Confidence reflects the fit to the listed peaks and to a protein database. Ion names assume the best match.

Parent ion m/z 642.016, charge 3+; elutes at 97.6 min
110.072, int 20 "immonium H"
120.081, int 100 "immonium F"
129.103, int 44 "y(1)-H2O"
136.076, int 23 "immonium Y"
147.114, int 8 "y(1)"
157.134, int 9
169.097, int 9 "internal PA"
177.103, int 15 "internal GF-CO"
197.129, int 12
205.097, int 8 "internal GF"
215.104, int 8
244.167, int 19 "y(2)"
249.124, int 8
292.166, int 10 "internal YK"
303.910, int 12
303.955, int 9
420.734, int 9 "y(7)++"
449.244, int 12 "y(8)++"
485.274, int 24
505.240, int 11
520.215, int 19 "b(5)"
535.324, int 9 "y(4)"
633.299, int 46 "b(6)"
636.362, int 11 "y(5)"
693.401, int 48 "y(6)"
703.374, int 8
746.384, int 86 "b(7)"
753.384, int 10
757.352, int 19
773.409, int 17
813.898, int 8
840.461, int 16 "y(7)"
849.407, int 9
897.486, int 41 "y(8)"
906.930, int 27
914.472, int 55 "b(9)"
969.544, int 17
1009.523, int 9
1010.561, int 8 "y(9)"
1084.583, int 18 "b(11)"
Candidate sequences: {"LN(-17.03)DGHLIPALGFGTYKPK": 0.70, "another sequence or form": 0.30}
Observed mass: 1923.026 Da

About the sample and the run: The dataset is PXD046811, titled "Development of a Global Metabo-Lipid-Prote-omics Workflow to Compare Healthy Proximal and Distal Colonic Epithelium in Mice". This sample is of Mus musculus origin. The sample: genotype: wild type; health: healthy. Protease: trypsin. The fragmentation method was HCD, and the measurements were made on Q Exactive HF-X.